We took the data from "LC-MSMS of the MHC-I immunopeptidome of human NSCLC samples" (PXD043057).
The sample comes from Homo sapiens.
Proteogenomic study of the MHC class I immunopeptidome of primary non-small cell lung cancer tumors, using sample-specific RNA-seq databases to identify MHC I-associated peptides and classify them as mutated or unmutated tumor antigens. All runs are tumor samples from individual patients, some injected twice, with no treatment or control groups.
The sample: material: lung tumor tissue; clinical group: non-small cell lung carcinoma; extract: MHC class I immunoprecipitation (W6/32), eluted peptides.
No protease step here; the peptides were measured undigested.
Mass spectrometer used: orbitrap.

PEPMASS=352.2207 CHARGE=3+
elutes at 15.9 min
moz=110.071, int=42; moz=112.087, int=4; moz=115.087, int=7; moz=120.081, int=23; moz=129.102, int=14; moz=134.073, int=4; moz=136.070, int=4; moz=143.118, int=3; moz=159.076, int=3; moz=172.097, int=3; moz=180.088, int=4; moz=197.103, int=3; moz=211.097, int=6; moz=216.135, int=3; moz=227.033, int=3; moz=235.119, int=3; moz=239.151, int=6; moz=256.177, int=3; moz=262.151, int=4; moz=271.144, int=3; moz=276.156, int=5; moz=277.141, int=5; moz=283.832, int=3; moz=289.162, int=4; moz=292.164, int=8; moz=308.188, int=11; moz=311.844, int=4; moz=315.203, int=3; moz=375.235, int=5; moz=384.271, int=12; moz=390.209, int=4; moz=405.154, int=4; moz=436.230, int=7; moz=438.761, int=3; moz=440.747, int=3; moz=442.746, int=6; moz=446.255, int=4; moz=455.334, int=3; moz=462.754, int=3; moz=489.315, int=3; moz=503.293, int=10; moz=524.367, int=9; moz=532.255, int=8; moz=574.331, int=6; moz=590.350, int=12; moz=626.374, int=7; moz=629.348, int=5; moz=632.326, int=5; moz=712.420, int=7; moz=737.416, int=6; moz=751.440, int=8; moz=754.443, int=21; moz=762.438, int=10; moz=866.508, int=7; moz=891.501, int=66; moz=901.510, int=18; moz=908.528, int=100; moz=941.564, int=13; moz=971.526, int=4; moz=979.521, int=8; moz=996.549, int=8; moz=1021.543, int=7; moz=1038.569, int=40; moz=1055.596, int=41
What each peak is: [(375.24, "y3"), (503.29, "y4"), (574.33, "y5"), (256.18, "b2"), (384.27, "b3"), (239.15, "b2-NH3"), (120.08, "b2-NH3++"), (112.09, "immonium R-NH3")]
Suggested sequence: VRKPAQSRL
Reliability: 0.90
Modifications: none
Chemical formula: C45H83N17O12
Precursor mass error: -0.4 ppm
Matched intensity: 10%
Bond coverage: 5 of 8
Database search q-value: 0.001
Organism: Homo sapiens
Residues the ladder does not order: V1-R2, S7-L9